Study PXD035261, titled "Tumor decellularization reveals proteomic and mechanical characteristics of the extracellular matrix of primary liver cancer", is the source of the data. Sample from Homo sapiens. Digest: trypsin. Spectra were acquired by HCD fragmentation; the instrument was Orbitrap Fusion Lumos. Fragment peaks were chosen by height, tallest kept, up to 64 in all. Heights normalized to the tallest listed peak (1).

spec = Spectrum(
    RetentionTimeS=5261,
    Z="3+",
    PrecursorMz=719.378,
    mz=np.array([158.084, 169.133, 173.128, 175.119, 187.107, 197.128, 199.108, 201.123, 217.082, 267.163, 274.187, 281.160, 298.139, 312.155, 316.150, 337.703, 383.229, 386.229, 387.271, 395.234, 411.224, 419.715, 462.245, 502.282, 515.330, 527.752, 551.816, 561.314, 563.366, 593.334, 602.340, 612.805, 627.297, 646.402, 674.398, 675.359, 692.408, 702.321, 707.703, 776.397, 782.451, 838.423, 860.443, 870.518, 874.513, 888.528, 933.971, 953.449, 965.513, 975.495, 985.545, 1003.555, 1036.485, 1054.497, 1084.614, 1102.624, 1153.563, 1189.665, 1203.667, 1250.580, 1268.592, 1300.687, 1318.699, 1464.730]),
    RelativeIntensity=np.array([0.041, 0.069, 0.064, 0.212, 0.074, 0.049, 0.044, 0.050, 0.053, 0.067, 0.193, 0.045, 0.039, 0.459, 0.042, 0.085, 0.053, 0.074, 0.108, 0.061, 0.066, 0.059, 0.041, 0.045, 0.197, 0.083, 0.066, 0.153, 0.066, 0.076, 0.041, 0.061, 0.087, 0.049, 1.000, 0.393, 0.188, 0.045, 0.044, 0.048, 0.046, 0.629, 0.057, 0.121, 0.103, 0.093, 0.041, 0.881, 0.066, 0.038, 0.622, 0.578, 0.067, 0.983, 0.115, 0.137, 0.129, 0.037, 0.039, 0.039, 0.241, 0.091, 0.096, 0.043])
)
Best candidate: EPPRVLPVN[+0.9840]VTDYC[+57.0215]QLVR
Probability correct: 99%
Formula: C95H154N26O29S
Matched intensity: 92%
Bond coverage: 13 of 17
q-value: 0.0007
Source protein: Fibrillin-1 (FBN1, P35555)
Taxon: Homo sapiens
Ion assignments: 674.398 [b6-H2O]; 1054.497 [y8]; 953.449 [y7]; 838.423 [y6]; 985.545 [b9-H2O]; 1003.555 [b9]; 312.155 [internal PVN[+0.9840]]; 675.359 [y5]; 1268.592 [y10]; 175.119 [y1]; 515.330 [y4]; 274.187 [y2]; 692.408 [b6]; 561.314 [b5-H2O]; 1102.624 [b10]; 1153.563 [y9]; 870.518 [b8-H2O]; 1084.614 [b10-H2O]; 387.271 [y3]; 1318.699 [b12]; 888.528 [b8]; 1300.687 [b12-H2O]; 627.297 [internal PVN[+0.9840]VTD]; 337.703 [b6-H2O^2]; 527.752 [y8^2]; 593.334 [b11-H2O^2]; 386.229 [b7-H2O^2]; 169.133 [internal PV-CO]; 1036.485 [y8-H2O]; 411.224 [internal PVN[+0.9840]V]; 551.816 [b10^2]; 563.366 [internal PPRVL]; 965.513 [y16^2]; 173.128 [internal VT-CO]; 395.234 [b7^2]; 419.715 [y6^2]; 217.082 [internal TD]; 201.123 [internal VT]; 197.128 [internal PV]; 281.160 [b5-H2O^2]; 502.282 [b9^2]; 199.108 [a2]; 316.150 [internal N[+0.9840]VT]; 602.340 [b11^2]; 462.245 [b4-H2O]; 1203.667 [b11]; 1250.580 [y10-H2O]; 298.139 [internal N[+0.9840]VT-H2O]